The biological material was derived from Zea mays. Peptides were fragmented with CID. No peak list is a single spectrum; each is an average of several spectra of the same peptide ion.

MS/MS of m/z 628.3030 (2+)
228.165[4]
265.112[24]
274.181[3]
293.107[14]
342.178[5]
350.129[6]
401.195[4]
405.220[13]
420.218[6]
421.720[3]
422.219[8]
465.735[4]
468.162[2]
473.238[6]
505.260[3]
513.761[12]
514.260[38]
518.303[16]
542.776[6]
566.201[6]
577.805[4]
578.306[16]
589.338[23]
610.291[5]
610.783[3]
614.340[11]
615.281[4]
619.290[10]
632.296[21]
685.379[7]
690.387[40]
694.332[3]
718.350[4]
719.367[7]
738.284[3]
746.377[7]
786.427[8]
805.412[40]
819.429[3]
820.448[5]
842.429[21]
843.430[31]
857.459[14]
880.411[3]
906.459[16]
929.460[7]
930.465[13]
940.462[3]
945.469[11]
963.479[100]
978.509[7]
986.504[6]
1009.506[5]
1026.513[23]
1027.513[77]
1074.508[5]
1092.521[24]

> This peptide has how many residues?
Residue count: 11.

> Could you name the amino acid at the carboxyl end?
Arginine, symbol R.

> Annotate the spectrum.
* 274.181 = y2
* 405.220 = y3
* 518.303 = y4
* 589.338 = y5
* 690.387 = y6
* 805.412 = y7
* 906.459 = y8
* 963.479 = y9
* 1092.521 = y10
* 293.107 = b2
* 350.129 = b3
* 566.201 = b5
* 738.284 = b7
* 945.469 = y9-H2O
* 473.238 = y9-H2O++
* 1074.508 = y10-H2O
* 265.112 = a2
* 619.290 = precursor-H2O++
* 401.195 = internal-DTAI

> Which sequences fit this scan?
YEGTDTAIMVR [0.99]